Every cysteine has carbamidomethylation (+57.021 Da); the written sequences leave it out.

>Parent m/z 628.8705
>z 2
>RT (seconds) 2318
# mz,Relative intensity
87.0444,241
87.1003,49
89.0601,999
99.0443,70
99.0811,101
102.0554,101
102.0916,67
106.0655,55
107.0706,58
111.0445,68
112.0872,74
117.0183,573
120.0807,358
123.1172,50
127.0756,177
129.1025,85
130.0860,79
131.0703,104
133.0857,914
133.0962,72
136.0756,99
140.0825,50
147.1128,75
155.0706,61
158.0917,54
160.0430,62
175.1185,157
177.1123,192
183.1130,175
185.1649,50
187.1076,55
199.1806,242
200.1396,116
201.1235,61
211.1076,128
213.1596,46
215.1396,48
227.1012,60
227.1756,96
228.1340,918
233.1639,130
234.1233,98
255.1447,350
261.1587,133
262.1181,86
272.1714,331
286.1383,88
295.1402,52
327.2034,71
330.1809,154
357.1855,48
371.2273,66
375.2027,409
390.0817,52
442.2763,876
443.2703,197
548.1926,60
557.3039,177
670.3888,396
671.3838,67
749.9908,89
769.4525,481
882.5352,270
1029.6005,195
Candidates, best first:
#1 LNFLVLN[+0.9840]GIPR	firm, 99%
Modifications: deamidation on N7; Precursor error: -1.9 ppm; Backbone bonds with an ion: 8 of 10; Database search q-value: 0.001; Protein: Hydroxymethyldihydropterin pyrophosphokinase-dihydropteroate synthase (PF3D7_0810800, Q8IAU3); Taxon: Plasmodium falciparum; Observed mass: 1255.726 Da; Residues whose order the peaks leave open: L1-N2, G8-I9
Peak identities: 228.1340 = b2, 442.2763 = y4, 769.4525 = y7, 375.2027 = b3, 670.3888 = y6, 120.0807 = imm(F), 255.1447 = y2-NH3, 272.1714 = y2, 882.5352 = y8, 1029.6005 = y9, 557.3039 = y5, 175.1185 = y1, 261.1587 = internal FL, 233.1639 = internal FL-CO, 211.1076 = b2-NH3, 200.1396 = a2, 234.1233 = internal NF-CO, 286.1383 = internal LN[+0.9840]G, 262.1181 = internal NF, 112.0872 = imm(R-NH3), 158.0917 = y1-NH3, 185.1649 = internal LV-CO, 213.1596 = internal LV

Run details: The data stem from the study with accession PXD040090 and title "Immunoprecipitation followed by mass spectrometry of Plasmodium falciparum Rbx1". The analysed material came from Plasmodium falciparum 3D7. Sample details: genotype: episomal PfRbx1-myc expression; treatment: Myc-Trap immunoprecipitation; extract: anti-Myc immunoprecipitate eluate. enzyme=trypsin. Mass spectrometer Q Exactive HF, fragmentation HCD.